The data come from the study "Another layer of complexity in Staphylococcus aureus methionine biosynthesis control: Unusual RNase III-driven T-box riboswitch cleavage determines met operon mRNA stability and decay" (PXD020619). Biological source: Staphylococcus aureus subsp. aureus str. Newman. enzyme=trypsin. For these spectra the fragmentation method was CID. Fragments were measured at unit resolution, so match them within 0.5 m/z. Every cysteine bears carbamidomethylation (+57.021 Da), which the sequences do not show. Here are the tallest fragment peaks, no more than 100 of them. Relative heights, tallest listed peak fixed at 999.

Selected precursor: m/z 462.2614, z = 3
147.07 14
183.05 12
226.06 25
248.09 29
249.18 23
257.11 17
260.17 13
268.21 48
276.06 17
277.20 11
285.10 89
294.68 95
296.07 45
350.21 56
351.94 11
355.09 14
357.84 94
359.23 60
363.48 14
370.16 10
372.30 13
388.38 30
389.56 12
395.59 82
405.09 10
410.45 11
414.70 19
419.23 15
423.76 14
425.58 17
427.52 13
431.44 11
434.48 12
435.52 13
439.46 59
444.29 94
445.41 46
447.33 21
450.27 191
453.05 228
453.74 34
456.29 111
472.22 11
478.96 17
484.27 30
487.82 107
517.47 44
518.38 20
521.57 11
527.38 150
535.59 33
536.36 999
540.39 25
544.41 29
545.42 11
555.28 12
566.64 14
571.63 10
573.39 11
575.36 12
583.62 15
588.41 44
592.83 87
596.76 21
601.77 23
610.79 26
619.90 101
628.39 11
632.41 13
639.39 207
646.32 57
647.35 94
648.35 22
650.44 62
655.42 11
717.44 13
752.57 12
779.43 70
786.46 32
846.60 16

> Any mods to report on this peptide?
No.

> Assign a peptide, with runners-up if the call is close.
{"EALPKEEAEKLK": "99%"}

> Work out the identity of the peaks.
- 388.38: y3
- 517.47: y4
- 588.41: y5
- 294.68: y5(2+)
- 359.23: y6(2+)
- 487.82: y8(2+)
- 536.36: y9(2+)
- 357.84: y9(3+)
- 592.83: y10(2+)
- 395.59: y10(3+)
- 527.38: y9-H2O(2+)
- 296.07: b3-H2O
- 650.44: b6-H2O
- 779.43: b7-H2O
- 456.29: prec-H2O(3+)
- 518.38: y4+i

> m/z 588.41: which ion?
m/z 588.41 is identified as y5, representing the last 5 residues (AEKLK), charge 1+.